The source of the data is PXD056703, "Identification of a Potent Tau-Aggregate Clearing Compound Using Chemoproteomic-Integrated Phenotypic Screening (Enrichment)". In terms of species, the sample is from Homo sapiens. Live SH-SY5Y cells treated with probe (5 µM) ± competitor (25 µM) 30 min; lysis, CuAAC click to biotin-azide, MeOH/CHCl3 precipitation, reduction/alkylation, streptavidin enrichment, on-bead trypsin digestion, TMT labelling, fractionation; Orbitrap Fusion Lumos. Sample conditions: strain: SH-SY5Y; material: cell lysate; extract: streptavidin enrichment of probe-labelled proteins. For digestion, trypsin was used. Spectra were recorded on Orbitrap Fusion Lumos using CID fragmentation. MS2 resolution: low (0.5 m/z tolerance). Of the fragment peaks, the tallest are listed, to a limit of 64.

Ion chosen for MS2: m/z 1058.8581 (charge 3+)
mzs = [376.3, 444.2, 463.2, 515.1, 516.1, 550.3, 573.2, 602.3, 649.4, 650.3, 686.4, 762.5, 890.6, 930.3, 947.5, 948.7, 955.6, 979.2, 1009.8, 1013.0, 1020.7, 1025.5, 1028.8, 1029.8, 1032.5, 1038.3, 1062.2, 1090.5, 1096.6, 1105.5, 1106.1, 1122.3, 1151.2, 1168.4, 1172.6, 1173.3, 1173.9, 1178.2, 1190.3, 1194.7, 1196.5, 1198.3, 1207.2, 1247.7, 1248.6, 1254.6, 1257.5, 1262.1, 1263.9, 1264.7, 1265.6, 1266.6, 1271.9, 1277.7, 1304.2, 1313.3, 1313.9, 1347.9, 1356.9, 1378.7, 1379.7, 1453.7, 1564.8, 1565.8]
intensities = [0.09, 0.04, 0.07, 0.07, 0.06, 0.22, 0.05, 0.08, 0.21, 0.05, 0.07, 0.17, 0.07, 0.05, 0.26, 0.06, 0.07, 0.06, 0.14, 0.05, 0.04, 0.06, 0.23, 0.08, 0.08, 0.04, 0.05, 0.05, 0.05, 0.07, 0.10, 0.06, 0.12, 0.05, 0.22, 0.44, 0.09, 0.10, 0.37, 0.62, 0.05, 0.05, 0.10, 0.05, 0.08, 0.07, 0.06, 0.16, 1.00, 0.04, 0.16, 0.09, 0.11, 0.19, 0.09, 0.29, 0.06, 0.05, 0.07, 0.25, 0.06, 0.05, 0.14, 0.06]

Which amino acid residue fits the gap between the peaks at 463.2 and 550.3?
gap=87.1; residue=serine (S); residue mass=87.0

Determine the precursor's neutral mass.
It is 3173.552 Da, since (m/z − 1.00728) × 3 gives that value.

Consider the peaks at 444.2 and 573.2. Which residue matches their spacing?
Observed 129.0, residue mass 129.0, matched to glutamate (E).

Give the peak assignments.
y1 +K[+229.1629]	376.3
y2 +S	463.2
y3 +S	550.3
y4 +V	649.4
y5 +I	762.5
y6 +Q	890.6
y7 +G	947.5
y15++	955.6
b2 +[+229.1629]-TI	444.2
b3 +E	573.2
b4 +L	686.4
b9	1265.6
b10 +L	1378.7
b12 +GE	1564.8
b19++	1207.2
b20++ +I	1263.9
b21++ +V	1313.3
b22++ +S	1356.9
b9-H2O	1247.7
b9-NH3	1248.6
b17-H2O++	1105.5
b20-H2O++	1254.6
b21-H2O++	1304.2
a8	1090.5
y4 M+1	650.3
y7 M+1	948.7
b9 M+1	1266.6
b10 M+1	1379.7
b12 M+1	1565.8

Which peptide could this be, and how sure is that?
[+229.1629]-TIELSDDDFLGEC[+57.0215]EC[+57.0215]TLGQIVSSK[+229.1629], confident, 99%

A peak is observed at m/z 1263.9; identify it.
That's b20++ at m/z 1263.9, in other words the first 20 residues (TIELSDDDFLGECECTLGQI), charge 2+.

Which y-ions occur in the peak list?
y1, y2, y3, y4, y5, y6, y7 and y15.

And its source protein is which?
Copine-3 (CPNE3, O75131), residues 86 to 109.